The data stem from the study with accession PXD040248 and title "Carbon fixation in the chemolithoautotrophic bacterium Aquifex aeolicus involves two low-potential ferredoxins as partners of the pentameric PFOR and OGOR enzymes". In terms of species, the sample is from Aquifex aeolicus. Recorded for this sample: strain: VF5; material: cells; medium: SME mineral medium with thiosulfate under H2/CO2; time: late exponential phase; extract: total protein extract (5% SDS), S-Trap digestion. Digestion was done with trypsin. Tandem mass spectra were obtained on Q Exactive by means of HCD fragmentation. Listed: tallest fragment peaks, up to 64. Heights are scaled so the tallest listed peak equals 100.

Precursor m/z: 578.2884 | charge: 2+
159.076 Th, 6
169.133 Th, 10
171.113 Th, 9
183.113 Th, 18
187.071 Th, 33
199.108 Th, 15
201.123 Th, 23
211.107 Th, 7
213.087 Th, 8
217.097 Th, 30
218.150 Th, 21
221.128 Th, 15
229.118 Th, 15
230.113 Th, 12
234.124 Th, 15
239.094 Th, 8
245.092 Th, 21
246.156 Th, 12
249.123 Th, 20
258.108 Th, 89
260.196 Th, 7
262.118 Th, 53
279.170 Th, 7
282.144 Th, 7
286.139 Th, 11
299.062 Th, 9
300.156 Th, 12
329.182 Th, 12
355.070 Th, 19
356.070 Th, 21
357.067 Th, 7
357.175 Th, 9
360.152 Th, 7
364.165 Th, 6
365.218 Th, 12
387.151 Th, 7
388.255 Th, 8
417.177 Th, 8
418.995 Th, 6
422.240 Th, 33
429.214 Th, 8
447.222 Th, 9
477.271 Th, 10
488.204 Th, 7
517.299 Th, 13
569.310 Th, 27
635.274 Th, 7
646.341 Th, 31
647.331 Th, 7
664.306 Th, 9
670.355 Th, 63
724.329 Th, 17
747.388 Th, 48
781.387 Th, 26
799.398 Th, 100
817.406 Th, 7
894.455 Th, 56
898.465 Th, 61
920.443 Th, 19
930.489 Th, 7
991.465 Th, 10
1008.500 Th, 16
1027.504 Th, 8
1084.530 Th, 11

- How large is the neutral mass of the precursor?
  Applying (m/z − 1.00728) × 2 yields 1154.562 Da.

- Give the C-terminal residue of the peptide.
  Lysine (K)

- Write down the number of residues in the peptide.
  11 residues long.

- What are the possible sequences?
  1. AGEVETFGFAK (0.99)

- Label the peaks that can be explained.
  159.076 -> int GE-CO | 187.071 -> int GE | 201.123 -> y2-NH3 | 211.107 -> int EV-H2O | 218.150 -> y2 | 221.128 -> int TF-CO | 229.118 -> int EV | 230.113 -> a3 | 249.123 -> int TF | 258.108 -> b3 | 286.139 -> int GEV | 329.182 -> a4 | 357.175 -> b4 | 365.218 -> y3 | 422.240 -> y4 | 569.310 -> y5 | 670.355 -> y6 | 781.387 -> y7-H2O | 799.398 -> y7 | 898.465 -> y8 | 1027.504 -> y9 | 1084.530 -> y10

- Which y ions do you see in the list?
  y2, y3, y4, y5, y6, y7, y8, y9 and y10.